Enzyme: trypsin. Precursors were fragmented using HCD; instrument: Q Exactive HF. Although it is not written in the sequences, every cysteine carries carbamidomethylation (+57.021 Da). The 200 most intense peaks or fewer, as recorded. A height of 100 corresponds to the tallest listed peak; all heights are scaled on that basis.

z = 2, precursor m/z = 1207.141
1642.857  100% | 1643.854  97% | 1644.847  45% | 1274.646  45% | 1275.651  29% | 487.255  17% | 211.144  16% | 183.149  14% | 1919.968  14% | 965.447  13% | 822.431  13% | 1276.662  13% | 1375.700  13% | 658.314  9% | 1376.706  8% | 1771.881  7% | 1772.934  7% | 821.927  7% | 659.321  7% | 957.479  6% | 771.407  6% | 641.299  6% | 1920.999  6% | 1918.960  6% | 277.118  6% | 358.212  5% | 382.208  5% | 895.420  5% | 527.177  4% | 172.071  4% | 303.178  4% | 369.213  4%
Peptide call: GNIPIFEPGLTPLVQQNYEAGR
Probability: 90%
Elemental formula: C109H169N29O33
Monoisotopic mass: 2412.2438 Da
Explained intensity: 88%
Neutral mass: 2412.267 Da
Order taken from the database: G1-N2, I3-P4, P8-L10, P12-V14, Q15-E19, A20-R22
Annotated peaks:
mz,ion
303.178,y3
965.447,y8
1274.646,y11
1375.700,y12
1642.857,y15
821.927,y15²⁺
1771.881,y16
1918.960,y17
172.071,b2
382.208,b4
771.407,b7
183.149,IP-CO internal
211.144,IP internal
277.118,FE internal
358.212,PIF internal
369.213,PGLT internal
487.255,PIFE internal
822.431,y15²⁺ 13C
1275.651,y11 13C
1276.662,y11 13C2
1376.706,y12 13C
1643.854,y15 13C
1644.847,y15 13C2